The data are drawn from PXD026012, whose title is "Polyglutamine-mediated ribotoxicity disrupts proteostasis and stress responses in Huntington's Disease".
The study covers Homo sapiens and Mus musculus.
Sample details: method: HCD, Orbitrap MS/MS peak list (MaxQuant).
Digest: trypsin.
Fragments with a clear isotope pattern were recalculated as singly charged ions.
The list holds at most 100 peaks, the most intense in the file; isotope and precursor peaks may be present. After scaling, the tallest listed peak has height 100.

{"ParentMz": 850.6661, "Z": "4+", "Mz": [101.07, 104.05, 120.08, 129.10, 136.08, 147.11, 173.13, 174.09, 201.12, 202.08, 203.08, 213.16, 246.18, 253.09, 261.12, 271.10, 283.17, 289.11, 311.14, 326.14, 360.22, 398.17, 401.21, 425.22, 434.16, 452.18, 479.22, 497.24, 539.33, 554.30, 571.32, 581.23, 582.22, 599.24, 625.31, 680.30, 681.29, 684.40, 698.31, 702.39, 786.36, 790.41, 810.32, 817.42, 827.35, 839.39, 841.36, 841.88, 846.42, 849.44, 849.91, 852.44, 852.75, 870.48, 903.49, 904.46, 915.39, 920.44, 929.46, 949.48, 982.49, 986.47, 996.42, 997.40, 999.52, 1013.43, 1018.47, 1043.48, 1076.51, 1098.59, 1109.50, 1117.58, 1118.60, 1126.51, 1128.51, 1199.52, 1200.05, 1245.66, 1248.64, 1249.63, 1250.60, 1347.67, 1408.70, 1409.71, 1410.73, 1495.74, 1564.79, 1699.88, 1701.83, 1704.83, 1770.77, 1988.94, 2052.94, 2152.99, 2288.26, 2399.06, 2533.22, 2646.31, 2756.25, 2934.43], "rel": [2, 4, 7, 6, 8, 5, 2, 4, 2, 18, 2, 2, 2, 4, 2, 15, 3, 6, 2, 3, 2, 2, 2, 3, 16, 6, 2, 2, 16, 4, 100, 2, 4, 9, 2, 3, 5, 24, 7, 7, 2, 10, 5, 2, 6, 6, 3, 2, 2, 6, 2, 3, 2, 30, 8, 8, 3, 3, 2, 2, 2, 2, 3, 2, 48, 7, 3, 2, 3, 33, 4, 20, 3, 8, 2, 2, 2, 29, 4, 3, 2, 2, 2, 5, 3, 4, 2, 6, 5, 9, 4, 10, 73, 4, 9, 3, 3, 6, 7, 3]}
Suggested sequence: FLKSGDAAIVDMVPGKPM[+15.9949]C[+57.0215]VESFSDYPPLGR
Estimated confidence: fairly high
Lower-ranked matches: none
Molecular formula: C151H235N37O46S3 | Monoisotopic mass: 3398.6349 Da | Precursor mass error: +0.1 ppm | Bonds covered: 11 of 30 | Neutral mass: 3398.635 Da | Order not fixed by the main ion series: F1-A8, V10-D11, P14-K16, P17-M18, C19-F23, P27-R31
Labelled peaks:
2052.94  y18
1117.58  b11
539.33  y5
790.41  b8
1988.94  y18-CH4SO
903.49  b9
136.08  imm Y
904.46  y8
702.39  y6
120.08  imm F
104.05  imm M
1770.77  y15
1076.51  y19++
283.17  internal PGK
1018.47  y18-NH3++
817.42  y7
625.31  b18+++